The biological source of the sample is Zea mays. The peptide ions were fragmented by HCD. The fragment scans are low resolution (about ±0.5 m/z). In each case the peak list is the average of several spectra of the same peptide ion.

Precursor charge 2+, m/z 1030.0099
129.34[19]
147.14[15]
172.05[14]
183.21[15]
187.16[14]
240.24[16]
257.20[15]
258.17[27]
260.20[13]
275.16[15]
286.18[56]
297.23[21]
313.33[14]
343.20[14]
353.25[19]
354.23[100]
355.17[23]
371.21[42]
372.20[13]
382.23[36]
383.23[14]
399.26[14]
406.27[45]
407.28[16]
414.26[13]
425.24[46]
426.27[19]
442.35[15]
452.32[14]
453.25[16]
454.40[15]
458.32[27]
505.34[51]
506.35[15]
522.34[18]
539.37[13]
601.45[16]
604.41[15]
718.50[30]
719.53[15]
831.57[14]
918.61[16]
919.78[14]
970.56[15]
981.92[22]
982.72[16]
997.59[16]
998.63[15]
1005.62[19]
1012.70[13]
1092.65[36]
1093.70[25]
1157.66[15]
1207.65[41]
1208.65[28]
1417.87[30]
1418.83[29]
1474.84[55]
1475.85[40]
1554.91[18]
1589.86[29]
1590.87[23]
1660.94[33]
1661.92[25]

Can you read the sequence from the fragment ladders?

Precursor (2+) at m/z 1030.0099: neutral mass 2058.005 Da.

y series (read from the C-terminus; start 19.018, water plus a proton):
y1 147.14: +128.12 = K/Q
y2 275.16: +128.02 = K/Q
y3 406.27: +131.11 = M
y4 505.34: +99.07 = V
y5 604.41: +99.07 = V
y6 718.50: +114.09 = N
y7 831.57: +113.07 = L/I
y8 918.61: +87.04 = S
y9 1005.62: +87.01 = S
y10 1092.65: +87.03 = S
y11 1207.65: +115.00 = D
y13 1417.87: +210.22 = tentatively L/I + P, order unknown
y14 1474.84: +56.97 = G
y15 1589.86: +115.02 = D
y16 1660.94: +71.08 = A
MH+ - last y ion: 398.07 = an unresolved gap

b fragments, read from the N-terminus, starting with one proton (1.007):
b(n) 286.18: +285.17 = tentatively E + R, or V + W, order unknown
b(n) 399.26: +113.08 = L/I
b(n) 1554.91: +1155.65 = an unresolved gap

The steps fix <285.17>LADG<210.22>DSSSLNVVM(K/Q)(K/Q), where a mass stands for residues that they leave open. Each L may be isoleucine.

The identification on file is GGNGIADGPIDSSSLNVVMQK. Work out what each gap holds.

- GGNG: calculated 285.107, observed 285.17
- PI: calculated 210.137, observed 210.22
Its calculated mass is 2058.005 Da, and the precursor gives 2058.005.

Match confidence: 99%
Peak annotations: 147.14 (y1), 257.20 (y2-H2O), 258.17 (a4 or y2-NH3), 275.16 (y2), 286.18 (b4), 371.21 (a5), 382.23 (b5-NH3), 399.26 (b5), 406.27 (y3), 407.28 (y3 13C), 442.35 (a6), 452.32 (b6-H2O), 453.25 (b6-NH3), 505.34 (y4), 506.35 (y4 13C), 604.41 (y5), 718.50 (y6), 719.53 (y6 13C), 831.57 (y7), 918.61 (y8), 1005.62 (y9), 1092.65 (y10), 1093.70 (y10 13C), 1207.65 (y11), 1208.65 (y11 13C), 1417.87 (y13), 1418.83 (y13 13C), 1474.84 (y14), 1475.85 (y14 13C), 1554.91 (b17), 1589.86 (y15), 1590.87 (y15 13C), 1660.94 (y16), 1661.92 (y16 13C)